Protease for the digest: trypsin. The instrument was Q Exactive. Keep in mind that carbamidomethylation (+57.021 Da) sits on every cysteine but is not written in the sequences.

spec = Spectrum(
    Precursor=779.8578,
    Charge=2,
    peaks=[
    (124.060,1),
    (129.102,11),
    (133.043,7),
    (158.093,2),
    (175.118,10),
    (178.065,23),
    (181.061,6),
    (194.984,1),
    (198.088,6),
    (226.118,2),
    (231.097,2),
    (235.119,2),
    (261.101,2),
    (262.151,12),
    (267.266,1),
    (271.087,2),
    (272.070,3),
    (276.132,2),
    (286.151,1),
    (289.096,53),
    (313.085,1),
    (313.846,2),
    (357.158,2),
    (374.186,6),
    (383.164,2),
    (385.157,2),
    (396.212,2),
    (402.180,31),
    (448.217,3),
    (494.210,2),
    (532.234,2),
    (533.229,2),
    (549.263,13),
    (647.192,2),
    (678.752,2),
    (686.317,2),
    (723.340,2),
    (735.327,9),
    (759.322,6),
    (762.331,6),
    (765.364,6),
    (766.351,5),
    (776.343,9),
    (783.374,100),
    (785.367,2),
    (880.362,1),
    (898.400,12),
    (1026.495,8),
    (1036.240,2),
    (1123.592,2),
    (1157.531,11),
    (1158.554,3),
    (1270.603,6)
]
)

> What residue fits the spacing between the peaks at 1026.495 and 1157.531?
The difference is 131.036, which corresponds to methionine (M), residue mass 131.040.

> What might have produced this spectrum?
CQIMKDPHTGESR, very high

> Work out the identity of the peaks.
175.118 → y1+
262.151 → y2+
448.217 → y4+
549.263 → y5+
686.317 → y6+
783.374 → y7+
898.400 → y8+
1026.495 → y9+
1157.531 → y10+
289.096 → b2+
402.180 → b3+
776.343 → b6+
158.093 → y1-NH3+
532.234 → y5-NH3+
765.364 → y7-H2O+
766.351 → y7-NH3+
271.087 → b2-H2O+
272.070 → b2-NH3+
385.157 → b3-NH3+
759.322 → b6-NH3+
133.043 → a1+
261.101 → a2+
374.186 → a3+
235.119 → internal PH

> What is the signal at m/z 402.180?
m/z 402.180, ion b3+, the first 3 residues (CQI), charge 1+.

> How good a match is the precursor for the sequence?
Taking 779.8587 as the calculated m/z, the error equals -1.1 ppm.

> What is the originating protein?
RRM domain-containing protein (NCU04164, V5IPH9), residues 103 to 115.

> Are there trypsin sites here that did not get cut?
Cleavage did not occur after K5; the total is 1.